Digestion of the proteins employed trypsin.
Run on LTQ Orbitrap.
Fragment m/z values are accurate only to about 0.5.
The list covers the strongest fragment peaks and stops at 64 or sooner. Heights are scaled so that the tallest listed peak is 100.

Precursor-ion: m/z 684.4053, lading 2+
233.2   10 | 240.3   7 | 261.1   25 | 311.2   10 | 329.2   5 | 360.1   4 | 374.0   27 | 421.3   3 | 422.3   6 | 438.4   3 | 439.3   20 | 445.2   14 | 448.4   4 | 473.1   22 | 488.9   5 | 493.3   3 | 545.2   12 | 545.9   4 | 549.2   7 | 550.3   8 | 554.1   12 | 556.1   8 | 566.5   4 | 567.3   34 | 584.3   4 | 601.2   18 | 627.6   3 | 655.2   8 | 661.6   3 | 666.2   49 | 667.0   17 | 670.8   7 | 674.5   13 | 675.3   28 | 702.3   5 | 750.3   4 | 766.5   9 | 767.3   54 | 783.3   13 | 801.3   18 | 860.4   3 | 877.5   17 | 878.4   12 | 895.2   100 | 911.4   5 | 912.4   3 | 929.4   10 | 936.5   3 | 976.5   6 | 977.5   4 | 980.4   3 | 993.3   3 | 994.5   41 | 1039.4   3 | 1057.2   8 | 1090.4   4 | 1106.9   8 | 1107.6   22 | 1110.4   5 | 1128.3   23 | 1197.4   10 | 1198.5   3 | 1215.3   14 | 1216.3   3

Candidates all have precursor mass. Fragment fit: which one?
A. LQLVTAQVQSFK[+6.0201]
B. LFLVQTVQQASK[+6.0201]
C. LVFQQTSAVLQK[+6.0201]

LFLVQTVQQASK[+6.0201], labeled B. Matched fragment ions of the b and y series: 2 for A, 22 for B and 4 for C.

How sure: confident
Labelled peaks: y3 311.2, y5 567.3, y6 666.2, y7 767.3, y8 895.2, y9 994.5, y10 1107.6, y10^2 554.1, b2 261.1, b3 374.0, b4 473.1, b5 601.2, b6 702.3, b7 801.3, b8 929.4, b10 1128.3, b11 1215.3, y5-18 549.2, y7-17 750.3, y8-18 877.5, y9-18 976.5, y10-17 1090.4, y10-18^2 545.2, b5-17 584.3, b7-18 783.3, b8-18 911.4, b9-18 1039.4, b10-18 1110.4, b11-18 1197.4, a2 233.2, a4 445.2, y4 or y8-18^2 439.3, precursor-18^2 675.3, y6+i 667.0, y8-18+i 878.4, b11+i 1216.3